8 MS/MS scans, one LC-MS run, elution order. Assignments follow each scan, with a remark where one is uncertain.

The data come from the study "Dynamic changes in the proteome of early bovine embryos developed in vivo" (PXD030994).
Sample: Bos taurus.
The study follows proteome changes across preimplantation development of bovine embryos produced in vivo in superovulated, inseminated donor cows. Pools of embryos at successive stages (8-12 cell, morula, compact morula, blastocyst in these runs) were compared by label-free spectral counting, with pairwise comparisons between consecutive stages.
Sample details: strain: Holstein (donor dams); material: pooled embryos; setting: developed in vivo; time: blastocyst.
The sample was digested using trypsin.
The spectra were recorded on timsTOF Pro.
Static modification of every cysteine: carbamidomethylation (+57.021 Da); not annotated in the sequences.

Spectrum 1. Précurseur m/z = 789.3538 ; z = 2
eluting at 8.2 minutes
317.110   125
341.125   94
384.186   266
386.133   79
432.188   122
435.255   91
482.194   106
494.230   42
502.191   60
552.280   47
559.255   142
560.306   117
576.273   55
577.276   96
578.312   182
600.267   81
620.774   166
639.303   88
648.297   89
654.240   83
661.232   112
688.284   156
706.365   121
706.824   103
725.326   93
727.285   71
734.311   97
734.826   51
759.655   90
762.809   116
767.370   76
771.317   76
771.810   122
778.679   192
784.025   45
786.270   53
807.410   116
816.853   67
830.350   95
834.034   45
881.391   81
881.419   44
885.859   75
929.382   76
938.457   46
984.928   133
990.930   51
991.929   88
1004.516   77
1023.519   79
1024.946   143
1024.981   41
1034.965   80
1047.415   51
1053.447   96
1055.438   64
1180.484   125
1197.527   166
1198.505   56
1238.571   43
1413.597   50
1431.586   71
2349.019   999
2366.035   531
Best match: no confident match

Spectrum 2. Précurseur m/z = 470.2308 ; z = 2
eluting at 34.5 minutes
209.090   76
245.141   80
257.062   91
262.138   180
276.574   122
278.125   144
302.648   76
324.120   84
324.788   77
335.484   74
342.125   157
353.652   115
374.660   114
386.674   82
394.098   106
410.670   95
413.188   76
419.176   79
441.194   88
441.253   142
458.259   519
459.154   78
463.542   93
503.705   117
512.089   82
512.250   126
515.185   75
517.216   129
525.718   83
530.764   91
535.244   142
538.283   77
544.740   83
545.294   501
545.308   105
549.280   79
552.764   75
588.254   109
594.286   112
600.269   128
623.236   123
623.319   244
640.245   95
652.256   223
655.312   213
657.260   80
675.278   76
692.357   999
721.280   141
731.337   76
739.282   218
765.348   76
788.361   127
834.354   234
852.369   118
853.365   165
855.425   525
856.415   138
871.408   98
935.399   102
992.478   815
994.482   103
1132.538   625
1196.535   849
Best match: none found

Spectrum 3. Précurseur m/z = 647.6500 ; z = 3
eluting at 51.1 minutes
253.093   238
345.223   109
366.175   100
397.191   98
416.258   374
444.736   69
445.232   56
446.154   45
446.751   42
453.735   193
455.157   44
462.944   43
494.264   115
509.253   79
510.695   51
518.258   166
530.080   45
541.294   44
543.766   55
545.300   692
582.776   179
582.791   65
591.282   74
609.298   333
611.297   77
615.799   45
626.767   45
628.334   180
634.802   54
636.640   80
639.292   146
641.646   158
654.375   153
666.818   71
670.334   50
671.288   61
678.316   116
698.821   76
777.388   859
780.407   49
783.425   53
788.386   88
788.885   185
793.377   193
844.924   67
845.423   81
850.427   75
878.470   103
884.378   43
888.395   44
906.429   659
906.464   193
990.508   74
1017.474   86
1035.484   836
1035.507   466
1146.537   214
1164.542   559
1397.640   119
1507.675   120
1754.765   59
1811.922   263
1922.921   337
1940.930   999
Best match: DHIKDPSLEEMTEAAVR, 0.99
Theoretical neutral mass: 1939.9309 Da
Fragment ions: 253.09 = b_2, 345.22 = y_3, 366.18 = b_3, 397.19 = b_7²⁺, 416.26 = y_4, 444.74 = b_8-H2O²⁺, 453.74 = b_8²⁺, 494.26 = b_4, 509.25 = b_9-H2O²⁺, 518.26 = b_9²⁺, 545.30 = y_5, 582.78 = b_10²⁺, 591.28 = b_5-H2O, 609.30 = b_5, 628.33 = y_6-H2O, 639.29 = b_11-H2O²⁺, 641.65 = prec-H2O³⁺, 666.82 = y_12²⁺, 698.82 = b_12²⁺, 777.39 = y_7, 788.39 = y_14²⁺, 793.38 = b_7, 844.92 = y_15²⁺, 845.42 = y_15²⁺ isotope, 878.47 = a_8, 906.43 = y_8, 906.46 = b_8, 1017.47 = y_9-H2O, 1035.48 = y_9, 1035.51 = b_9, 1146.54 = b_10-H2O, 1164.54 = b_10, 1507.68 = b_13-H2O, 1940.93 = prec

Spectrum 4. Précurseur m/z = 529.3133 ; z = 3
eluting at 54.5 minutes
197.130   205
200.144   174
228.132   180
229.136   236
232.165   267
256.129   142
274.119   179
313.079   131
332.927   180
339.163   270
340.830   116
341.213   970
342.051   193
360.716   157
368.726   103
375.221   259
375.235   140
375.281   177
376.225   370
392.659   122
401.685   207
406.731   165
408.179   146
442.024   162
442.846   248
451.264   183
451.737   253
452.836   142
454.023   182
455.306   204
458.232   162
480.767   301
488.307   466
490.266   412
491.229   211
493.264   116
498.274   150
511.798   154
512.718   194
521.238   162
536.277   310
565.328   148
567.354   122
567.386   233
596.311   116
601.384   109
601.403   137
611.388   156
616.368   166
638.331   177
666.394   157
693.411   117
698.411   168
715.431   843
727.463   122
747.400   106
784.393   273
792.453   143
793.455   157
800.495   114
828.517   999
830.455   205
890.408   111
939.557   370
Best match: no confident match

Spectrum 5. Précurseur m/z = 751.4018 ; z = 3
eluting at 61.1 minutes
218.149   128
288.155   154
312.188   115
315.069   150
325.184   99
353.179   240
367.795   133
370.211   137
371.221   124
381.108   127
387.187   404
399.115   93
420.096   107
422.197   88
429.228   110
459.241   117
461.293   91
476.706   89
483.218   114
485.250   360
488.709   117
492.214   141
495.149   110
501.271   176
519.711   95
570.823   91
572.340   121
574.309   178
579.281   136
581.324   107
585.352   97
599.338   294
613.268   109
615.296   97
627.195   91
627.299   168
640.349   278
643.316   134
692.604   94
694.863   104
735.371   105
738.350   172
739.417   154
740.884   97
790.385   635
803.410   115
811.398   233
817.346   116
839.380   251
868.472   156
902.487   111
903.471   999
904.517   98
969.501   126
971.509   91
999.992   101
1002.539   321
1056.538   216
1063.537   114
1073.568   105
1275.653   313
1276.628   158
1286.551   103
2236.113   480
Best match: not identified

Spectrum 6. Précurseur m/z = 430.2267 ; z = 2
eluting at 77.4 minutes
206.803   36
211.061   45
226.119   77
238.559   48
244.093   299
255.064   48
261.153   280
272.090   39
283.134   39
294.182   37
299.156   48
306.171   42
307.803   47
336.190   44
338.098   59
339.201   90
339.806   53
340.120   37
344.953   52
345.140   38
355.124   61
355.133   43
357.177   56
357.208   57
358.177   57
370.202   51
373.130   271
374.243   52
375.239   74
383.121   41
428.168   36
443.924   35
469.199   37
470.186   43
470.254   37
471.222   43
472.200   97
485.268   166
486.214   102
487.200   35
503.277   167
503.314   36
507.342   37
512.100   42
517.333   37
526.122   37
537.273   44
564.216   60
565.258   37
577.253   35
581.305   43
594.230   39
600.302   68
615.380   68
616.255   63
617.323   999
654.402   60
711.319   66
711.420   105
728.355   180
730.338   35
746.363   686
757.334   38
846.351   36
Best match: IDQEINK, 0.45 / another sequence or form, 0.55
Fragment ions: 261.15 = y_2, 355.12 = DQE-H2O internal, 357.18 = b_3, 357.21 = y_3-NH3, 373.13 = DQE internal, 374.24 = y_3, 485.27 = y_4-H2O, 486.21 = b_4, 503.28 = y_4, 728.36 = y_6-H2O, 746.36 = y_6

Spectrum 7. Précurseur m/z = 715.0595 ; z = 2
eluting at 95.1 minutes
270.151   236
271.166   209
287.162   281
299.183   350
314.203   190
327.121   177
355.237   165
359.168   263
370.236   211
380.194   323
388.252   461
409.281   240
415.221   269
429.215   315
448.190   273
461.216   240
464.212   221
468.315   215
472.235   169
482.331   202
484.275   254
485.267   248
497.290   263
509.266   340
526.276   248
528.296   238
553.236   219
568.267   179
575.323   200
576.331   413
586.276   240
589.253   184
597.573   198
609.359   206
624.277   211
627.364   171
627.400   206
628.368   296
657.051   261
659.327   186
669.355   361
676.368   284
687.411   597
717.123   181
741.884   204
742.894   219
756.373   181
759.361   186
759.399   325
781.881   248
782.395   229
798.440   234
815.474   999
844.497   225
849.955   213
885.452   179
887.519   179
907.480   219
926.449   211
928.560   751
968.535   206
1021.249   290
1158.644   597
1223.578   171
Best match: not identified

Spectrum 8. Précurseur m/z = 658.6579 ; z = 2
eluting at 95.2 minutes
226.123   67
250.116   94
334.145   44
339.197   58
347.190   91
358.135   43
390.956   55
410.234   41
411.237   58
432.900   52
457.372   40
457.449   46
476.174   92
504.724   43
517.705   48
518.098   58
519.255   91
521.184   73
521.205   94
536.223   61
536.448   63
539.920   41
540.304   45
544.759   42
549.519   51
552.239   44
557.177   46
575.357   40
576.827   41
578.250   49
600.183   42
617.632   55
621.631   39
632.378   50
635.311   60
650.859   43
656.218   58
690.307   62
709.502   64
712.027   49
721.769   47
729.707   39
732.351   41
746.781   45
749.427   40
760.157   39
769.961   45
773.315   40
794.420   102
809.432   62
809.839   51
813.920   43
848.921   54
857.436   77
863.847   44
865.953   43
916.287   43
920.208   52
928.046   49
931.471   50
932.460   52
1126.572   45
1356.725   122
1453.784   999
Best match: unknown